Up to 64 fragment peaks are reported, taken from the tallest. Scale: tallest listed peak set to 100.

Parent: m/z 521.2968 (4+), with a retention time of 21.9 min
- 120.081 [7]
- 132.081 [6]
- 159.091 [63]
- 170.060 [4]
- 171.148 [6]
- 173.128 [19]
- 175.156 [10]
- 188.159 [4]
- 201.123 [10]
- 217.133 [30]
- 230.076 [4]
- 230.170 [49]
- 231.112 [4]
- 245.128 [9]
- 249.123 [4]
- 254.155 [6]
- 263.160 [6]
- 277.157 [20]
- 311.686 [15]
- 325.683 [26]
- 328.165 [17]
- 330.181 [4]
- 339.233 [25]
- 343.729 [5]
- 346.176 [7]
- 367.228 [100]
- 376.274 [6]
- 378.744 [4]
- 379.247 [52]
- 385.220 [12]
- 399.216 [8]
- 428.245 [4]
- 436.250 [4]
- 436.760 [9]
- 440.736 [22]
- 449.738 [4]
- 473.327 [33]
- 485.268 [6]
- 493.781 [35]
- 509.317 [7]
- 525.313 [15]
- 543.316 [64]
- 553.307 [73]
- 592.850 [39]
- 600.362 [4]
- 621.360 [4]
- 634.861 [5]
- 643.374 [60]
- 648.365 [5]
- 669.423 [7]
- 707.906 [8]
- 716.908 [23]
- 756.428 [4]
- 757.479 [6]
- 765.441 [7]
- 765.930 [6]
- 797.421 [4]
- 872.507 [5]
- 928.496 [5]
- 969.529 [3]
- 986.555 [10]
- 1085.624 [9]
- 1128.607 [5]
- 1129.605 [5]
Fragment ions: 376.274 = y(1) | 473.327 = y(2) | 343.729 = y(4) 2+ | 757.479 = y(5) | 379.247 = y(5) 2+ | 872.507 = y(6) | 436.760 = y(6) 2+ | 986.555 = y(7) | 493.781 = y(7) 2+ | 1085.624 = y(8) | 543.316 = y(8) 2+ | 592.850 = y(9) 2+ | 643.374 = y(10) 2+ | 716.908 = y(11) 2+ | 765.441 = y(12) 2+ | 367.228 = b(1) | 553.307 = b(2) | 277.157 = b(2) 2+ | 325.683 = b(3) 2+ | 797.421 = b(4) | 399.216 = b(4) 2+ | 449.738 = b(5) 2+ | 669.423 = y(4)-NH3 | 428.245 = y(6)-NH3 2+ | 969.529 = y(7)-NH3 | 485.268 = y(7)-NH3 2+ | 634.861 = y(10)-NH3 2+ | 707.906 = y(11)-H2O 2+ | 756.428 = y(12)-H2O 2+ | 440.736 = b(5)-H2O 2+ | 339.233 = a(1) | 525.313 = a(2) | 173.128 = int TV-CO | 201.123 = int TV | 217.133 = int PF-CO | 230.076 = int ND | 231.112 = int FT-H2O | 245.128 = int PF | 249.123 = int FT | 328.165 = int PFT-H2O | 346.176 = int PFT | 120.081 = imm(F) | 159.091 = imm(W) | 230.170 = tag ion
ID: (tmt)-HWPFTVVNDAGRPK(tmt) (confident)
Calculated monoisotopic mass: 2081.1576 Da
Bond coverage: 12 of 13
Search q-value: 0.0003
Protein's organism: Gallus gallus

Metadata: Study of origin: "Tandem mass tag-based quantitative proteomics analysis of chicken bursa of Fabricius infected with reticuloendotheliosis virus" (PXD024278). The sample was prepared from Gallus gallus. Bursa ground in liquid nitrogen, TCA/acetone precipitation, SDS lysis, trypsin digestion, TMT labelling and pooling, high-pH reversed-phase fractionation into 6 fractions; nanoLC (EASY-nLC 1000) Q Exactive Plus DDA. The proteins had been digested by trypsin. Note that the data were acquired on Q Exactive Plus with HCD fragmentation.